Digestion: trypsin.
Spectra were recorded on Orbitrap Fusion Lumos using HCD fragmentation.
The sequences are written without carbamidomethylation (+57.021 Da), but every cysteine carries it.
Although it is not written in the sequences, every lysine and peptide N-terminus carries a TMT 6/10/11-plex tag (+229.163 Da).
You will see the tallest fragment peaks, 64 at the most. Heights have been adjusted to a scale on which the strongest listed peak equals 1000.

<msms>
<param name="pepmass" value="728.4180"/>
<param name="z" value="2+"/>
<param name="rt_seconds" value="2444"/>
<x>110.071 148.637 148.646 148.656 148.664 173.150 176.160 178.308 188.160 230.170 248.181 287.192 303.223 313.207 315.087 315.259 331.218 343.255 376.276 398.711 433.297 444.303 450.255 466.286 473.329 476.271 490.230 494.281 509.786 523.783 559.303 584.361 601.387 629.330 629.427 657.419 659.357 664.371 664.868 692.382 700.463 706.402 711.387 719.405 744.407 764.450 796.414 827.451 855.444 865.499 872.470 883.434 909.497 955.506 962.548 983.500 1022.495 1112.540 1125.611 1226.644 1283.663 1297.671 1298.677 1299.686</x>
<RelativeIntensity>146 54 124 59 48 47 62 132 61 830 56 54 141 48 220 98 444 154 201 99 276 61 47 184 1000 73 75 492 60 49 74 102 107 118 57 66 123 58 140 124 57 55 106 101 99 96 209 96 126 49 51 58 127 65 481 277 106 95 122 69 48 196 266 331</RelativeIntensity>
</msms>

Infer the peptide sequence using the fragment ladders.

Taking the precursor at m/z 728.4180 with its charge of 2+, we get a neutral mass of 1454.821 Da.

y ions read from the C-terminal end; the starting point is water plus a proton (19.018):
y1 376.276: +357.258 = K(+229.16)
y2 473.329: +97.053 = P
y3 601.387: +128.058 = Q
y4 764.450: +163.063 = Y
y5 865.499: +101.049 = T
y6 962.548: +97.049 = P
y7 1125.611: +163.063 = Y
Final y -> MH+: 330.22 = T with the terminal +229.16

Series: b; read from: N-terminus; start: a proton (1.007):
b1 331.218: +330.211 = T with the terminal +229.16
b2 494.281: +163.063 = Y
b4 692.382: +198.101 = a gap that may be P + T (this step gives no order)
b5 855.444: +163.062 = Y
b6 983.500: +128.056 = Q
Mass difference, last b ion to MH+ minus H2O: 454.32 = a gap that may be K(+229.16) + P (this step gives no order)

Record: peptide TYPTYQPK, matched; mass 1454.818 Da, calculated.

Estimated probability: 0.99
Explained peaks: y1 at 376.276 | y2 at 473.329 | y3 at 601.387 | y4 at 764.450 | y5 at 865.499 | y6 at 962.548 | y7 at 1125.611 | b1 at 331.218 | b2 at 494.281 | b4 at 692.382 | b5 at 855.444 | b6 at 983.500 | y3-NH3 at 584.361 | b2-H2O at 476.271 | a1 at 303.223 | a2 at 466.286 | a5 at 827.451 | a6 at 955.506 | precursor-H2O^2+ at 719.405 | int. PTYQ at 490.230 | cleaved tag at 230.170